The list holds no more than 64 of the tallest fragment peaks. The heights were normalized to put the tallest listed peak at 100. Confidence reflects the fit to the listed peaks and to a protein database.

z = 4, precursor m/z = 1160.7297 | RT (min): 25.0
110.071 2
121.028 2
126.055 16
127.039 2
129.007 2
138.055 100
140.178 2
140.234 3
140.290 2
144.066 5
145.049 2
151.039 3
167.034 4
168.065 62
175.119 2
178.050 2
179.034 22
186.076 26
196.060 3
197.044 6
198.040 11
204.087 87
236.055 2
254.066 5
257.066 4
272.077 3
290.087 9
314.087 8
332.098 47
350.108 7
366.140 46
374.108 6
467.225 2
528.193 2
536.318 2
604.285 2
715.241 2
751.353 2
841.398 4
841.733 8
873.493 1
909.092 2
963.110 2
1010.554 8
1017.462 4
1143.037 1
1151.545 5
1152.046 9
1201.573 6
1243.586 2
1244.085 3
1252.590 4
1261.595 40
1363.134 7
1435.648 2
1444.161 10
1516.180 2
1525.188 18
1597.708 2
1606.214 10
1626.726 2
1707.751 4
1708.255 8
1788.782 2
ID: HSIEHFNNNTDHSHLFTLR, glycosylated (about 2320 Da of glycan, composition uncertain), taking the precursor as the M+1 isotope peak - fairly confident, 90%
Observed mass: 4638.890 Da
Fragment ions: 175.119 y1, 536.318 y4, 873.493 y7, 1010.554 y8, 467.225 b4, 604.285 b5, 751.353 b6, 138.055 HexNAc fragment oxonium, 144.066 HexNAc fragment oxonium, 168.065 HexNAc-2H2O oxonium, 186.076 HexNAc-H2O oxonium, 204.087 HexNAc oxonium, 366.140 HexHexNAc oxonium, 528.193 Hex2HexNAc oxonium, 841.398 Y1 3+, 909.092 Y2 3+, 963.110 Y3 3+, 1261.595 Y1 2+, 1363.134 Y2 2+, 1444.161 Y3 2+, 1525.188 Y4 2+, 1606.214 Y5 2+, 110.071 Imm-H, 841.733 Y1 3+ iso1

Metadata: Source organism: Mus musculus. Experimental condition: material: blood plasma. The sample was digested using trypsin. Fragmentation by HCD.